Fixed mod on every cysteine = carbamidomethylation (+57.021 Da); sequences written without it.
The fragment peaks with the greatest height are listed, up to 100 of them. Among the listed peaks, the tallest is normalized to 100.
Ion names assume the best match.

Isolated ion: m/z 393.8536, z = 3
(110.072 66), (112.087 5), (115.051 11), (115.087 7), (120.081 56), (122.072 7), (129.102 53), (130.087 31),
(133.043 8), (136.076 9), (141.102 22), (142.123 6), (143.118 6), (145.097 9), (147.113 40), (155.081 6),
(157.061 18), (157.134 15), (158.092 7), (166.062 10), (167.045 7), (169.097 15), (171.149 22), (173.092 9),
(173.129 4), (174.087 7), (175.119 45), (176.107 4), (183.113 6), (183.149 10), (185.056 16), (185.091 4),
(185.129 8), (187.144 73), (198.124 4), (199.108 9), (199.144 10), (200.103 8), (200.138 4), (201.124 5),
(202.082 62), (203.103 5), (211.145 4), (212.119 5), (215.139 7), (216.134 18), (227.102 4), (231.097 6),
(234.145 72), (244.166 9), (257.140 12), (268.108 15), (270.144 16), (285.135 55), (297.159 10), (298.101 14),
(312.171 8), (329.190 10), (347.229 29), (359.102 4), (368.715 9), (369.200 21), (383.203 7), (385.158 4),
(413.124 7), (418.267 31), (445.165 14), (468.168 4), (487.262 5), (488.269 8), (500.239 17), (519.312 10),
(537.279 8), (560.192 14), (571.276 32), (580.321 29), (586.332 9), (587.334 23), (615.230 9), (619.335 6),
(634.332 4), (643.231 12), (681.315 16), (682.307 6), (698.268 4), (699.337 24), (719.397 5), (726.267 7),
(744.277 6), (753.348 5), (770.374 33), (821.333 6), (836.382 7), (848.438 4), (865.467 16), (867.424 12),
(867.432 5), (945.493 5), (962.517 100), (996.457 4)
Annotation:
147.113 → y1
234.145 → y2
347.229 → y3
418.267 → y4
519.312 → y5
285.135 → b2
445.165 → b3
560.192 → b4
129.102 → y1-H2O
130.087 → y1-NH3
216.134 → y2-H2O
201.124 → y4-NH3²⁺
643.231 → b5-H2O
744.277 → b6-H2O
257.140 → a2
413.124 → HCD internal
110.072 → imm H
120.081 → imm F
133.043 → imm C(cam)
Hits:
1. FHCDTTALSK [confident]
Elemental formula: C50H78N14O17S; Calculated mass: 1178.5390 Da; Mass error: -0.0 ppm; Share of listed intensity explained: 34%; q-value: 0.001; Precursor neutral mass: 1178.539 Da; Residues whose order the peaks leave open: F1-H2

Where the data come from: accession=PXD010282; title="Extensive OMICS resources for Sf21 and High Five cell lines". The study's record names Spodoptera frugiperda and Trichoplusia ni. Sample details: strain: Sf21; material: cells; extract: tryptic peptides, high pH reversed-phase prefractionated; method: MaxQuant Andromeda peak list, HCD FTMS. Proteolytic enzyme: trypsin. Note that fragments of known charge are reported as if singly charged.